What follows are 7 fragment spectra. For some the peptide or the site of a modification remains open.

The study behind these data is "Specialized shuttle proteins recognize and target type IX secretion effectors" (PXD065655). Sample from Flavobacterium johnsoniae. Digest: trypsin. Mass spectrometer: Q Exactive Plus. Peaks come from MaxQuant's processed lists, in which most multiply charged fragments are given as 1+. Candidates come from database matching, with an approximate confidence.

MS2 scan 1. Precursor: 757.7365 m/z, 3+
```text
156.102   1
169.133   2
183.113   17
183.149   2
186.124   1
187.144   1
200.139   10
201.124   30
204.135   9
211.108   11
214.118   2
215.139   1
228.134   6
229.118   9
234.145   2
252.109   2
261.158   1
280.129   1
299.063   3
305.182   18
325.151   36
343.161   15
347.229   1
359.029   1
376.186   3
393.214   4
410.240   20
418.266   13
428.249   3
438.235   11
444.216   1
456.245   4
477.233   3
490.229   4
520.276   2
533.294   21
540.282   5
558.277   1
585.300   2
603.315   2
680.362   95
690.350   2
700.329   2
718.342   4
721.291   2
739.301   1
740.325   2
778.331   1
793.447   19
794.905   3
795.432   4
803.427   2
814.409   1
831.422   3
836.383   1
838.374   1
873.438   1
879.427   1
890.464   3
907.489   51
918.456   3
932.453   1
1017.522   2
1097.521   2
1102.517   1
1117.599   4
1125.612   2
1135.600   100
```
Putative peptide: no peptide assigned
Precursor neutral mass: 2270.188 Da

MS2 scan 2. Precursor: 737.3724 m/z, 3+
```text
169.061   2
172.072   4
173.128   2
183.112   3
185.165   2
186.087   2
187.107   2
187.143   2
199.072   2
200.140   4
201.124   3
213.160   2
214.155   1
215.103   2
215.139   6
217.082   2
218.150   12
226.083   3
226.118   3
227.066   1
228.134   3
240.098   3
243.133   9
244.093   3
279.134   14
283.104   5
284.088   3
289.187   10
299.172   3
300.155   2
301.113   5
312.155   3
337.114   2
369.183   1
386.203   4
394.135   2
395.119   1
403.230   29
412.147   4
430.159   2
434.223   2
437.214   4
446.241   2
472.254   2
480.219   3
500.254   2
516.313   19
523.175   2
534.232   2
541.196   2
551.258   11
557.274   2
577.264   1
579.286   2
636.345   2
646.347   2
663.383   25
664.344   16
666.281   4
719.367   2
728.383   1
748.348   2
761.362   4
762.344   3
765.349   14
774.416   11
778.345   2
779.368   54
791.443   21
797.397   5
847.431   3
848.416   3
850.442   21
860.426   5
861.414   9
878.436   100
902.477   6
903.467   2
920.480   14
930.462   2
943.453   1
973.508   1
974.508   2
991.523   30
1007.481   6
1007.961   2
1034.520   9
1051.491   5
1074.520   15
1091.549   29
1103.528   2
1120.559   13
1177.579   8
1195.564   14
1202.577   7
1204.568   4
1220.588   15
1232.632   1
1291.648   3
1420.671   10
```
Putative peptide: unassigned
Precursor neutral mass: 2209.095 Da

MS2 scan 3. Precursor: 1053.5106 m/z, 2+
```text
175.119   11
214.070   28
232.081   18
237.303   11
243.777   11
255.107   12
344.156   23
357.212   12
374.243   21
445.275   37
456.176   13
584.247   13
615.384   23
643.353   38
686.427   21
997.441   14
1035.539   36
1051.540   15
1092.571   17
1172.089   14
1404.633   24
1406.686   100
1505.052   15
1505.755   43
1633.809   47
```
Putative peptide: GTNAEGAVD[Carbamidomethyl]QASFDAGIANIK
Reliability: 25%
Other contenders: GTNAEGAVDQASFD[Carbamidomethyl]AGIANIK - 10%
The fragments leave the site open.
Precursor neutral mass: 2105.007 Da
Fragment annotation for the first candidate:
y13 1406.686
y16 1633.809
y14 1505.755
y4 445.275
y10 1035.539
b4 344.156
y6 615.384
y3 374.243
y7 686.427
b5-NH3 456.176
y3-NH3 357.212
b3-H2O 255.107

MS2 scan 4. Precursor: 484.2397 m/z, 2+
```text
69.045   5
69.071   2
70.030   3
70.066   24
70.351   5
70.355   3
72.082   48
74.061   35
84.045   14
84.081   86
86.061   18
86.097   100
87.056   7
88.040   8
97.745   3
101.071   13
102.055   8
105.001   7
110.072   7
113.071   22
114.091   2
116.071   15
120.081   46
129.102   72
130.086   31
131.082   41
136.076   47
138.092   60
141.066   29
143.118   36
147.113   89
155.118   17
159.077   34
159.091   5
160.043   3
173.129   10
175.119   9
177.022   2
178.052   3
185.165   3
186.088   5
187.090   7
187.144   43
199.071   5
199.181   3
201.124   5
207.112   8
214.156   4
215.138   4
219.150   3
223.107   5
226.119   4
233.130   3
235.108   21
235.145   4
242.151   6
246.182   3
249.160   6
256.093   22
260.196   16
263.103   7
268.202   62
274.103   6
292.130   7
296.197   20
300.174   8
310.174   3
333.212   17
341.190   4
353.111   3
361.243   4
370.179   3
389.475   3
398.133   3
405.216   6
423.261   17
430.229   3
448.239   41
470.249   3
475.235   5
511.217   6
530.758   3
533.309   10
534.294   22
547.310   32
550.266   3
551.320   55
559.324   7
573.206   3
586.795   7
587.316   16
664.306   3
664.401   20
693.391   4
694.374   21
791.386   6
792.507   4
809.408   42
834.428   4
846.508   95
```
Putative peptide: GTDFVN[Deamidated]SVK
Reliability: 99%
Elemental formula: C42H66N10O16
Monoisotopic mass: 966.4658 Da
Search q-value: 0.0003
Precursor neutral mass: 966.465 Da
Residues the ladder does not order: G1-T2
Fragment annotation:
y1 147.113
imm(K-NH3) 84.081
y1-H2O 129.102
imm(V) 72.082
imm(F) 120.081
y7 809.408
y4 448.239
a2 131.082
imm(T) 74.061
b2 159.077
y5 547.310
y1-NH3 130.086
b2-H2O 141.066
b3-H2O 256.093
y6 694.374
y3 333.212
imm(D) 88.040
b3 274.103
y7-H2O 791.386
prec-H2O++ 475.235
y2 246.182
y4-H2O 430.229

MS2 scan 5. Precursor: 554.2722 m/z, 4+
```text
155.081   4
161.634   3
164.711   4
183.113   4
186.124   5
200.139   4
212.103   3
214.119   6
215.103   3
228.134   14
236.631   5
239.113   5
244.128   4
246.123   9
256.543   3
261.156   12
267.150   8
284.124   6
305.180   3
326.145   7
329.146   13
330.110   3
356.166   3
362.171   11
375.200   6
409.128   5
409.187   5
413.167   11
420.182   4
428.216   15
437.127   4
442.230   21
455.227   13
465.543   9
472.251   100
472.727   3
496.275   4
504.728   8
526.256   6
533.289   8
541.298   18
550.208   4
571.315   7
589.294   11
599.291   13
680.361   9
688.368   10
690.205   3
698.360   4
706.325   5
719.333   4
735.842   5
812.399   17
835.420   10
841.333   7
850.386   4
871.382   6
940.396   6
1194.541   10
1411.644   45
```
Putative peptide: no reliable match
Precursor neutral mass: 2213.060 Da

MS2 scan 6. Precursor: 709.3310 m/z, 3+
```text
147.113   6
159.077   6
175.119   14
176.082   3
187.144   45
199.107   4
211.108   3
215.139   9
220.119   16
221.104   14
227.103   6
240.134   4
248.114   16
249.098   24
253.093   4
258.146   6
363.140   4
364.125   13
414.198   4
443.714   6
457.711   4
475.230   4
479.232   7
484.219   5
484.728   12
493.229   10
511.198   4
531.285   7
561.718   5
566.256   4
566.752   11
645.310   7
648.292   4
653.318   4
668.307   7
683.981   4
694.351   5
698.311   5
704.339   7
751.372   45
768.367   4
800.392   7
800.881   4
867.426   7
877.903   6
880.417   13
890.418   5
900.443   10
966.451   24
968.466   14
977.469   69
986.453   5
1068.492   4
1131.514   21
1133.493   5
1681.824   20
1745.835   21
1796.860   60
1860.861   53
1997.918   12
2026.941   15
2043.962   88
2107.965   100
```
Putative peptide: QHDFFKSAM[Carbamidomethyl]PEGYVQER
Reliability: 65%
Other contenders: QHDFFK[Carbamidomethyl]SAMPEGYVQER - 10%
The fragments leave the site open.
Precursor neutral mass: 2124.971 Da
Fragment annotation for the first candidate:
y8 977.469
y15 1860.861
y6 751.372
b2-NH3 249.098
y14 1745.835
b9-H2O 1131.514
b2-H2O 248.114
y1 175.119
b3-NH3 364.125
y7 880.417
y16 1997.918
b9-NH3++ 566.752
y4 531.285
y5 694.351
b7 890.418
internal KSAM[Carbamidomethyl] 475.230
b4-NH3 511.198
b3-H2O 363.140
b9-H2O++ 566.256

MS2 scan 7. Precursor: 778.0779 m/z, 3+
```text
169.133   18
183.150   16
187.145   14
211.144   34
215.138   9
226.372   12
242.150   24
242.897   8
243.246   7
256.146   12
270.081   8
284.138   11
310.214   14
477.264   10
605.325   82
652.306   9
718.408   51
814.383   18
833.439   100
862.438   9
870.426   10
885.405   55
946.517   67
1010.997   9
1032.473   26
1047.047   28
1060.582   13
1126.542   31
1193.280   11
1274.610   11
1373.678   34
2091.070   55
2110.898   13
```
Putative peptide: GAIPPVD[Carbamidomethyl]YANAFLLDIGAQTTK
Reliability: 35%
Precursor neutral mass: 2331.212 Da
Fragment annotation:
y8 833.439
y6 605.325
y9 946.517
y19 2091.070
y7 718.408
internal IP 211.144
b11 1126.542
b3 242.150
internal IP-CO 183.150
b8 870.426
y4 477.264